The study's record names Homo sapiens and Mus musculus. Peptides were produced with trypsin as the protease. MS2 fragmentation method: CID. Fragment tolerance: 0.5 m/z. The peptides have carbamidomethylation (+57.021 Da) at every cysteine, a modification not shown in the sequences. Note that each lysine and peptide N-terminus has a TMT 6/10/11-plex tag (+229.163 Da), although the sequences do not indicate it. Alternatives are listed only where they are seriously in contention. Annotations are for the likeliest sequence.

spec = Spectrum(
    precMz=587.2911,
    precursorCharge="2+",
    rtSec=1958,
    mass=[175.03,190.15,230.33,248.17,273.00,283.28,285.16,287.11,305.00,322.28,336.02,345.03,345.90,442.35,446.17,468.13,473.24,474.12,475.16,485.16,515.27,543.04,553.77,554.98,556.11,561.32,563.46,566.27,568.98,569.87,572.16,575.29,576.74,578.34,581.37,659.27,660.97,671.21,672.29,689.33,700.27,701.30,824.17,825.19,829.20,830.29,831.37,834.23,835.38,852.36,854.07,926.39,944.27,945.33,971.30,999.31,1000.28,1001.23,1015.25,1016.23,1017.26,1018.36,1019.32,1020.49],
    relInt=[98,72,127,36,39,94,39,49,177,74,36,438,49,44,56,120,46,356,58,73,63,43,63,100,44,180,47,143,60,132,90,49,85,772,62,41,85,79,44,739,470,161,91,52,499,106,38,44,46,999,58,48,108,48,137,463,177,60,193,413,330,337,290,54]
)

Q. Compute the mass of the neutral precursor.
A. Taking the proton mass 1.00728 off the m/z and then multiplying by 2 gives 1172.568 Da.

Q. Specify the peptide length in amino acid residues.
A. 7 residues in total.

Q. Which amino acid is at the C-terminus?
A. Arginine, R.

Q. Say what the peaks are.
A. {"175.03": "y1", "322.28": "y2", "485.16": "y3", "700.27": "y5", "829.20": "y6", "345.03": "b1", "474.12": "b2", "561.32": "b3", "689.33": "b4", "852.36": "b5", "999.31": "b6", "305.00": "y2-NH3", "468.13": "y3-NH3", "543.04": "b3-H2O", "671.21": "b4-H2O", "834.23": "b5-H2O", "835.38": "b5-NH3", "446.17": "a2", "971.30": "a6", "578.34": "prec-H2O++", "475.16": "b2 iso1", "701.30": "y5 iso1", "830.29": "y6 iso1", "1000.28": "b6 iso1"}

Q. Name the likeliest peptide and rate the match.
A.
1. DESQYFR, firm

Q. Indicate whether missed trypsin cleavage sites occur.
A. The peptide contains none.

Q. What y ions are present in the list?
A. y1, y2, y3, y5 and y6.

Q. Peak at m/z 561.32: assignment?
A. m/z: 561.32 | Ion: b3 | Description: the first 3 residues (DES), charge 1+

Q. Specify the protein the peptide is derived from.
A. Phosphatidylinositol 3,4,5-trisphosphate-dependent Rac exchanger 1 protein (PREX1, Q8TCU6, Homo sapiens), residues 588 to 594 (other genes whose proteins hold it: 1).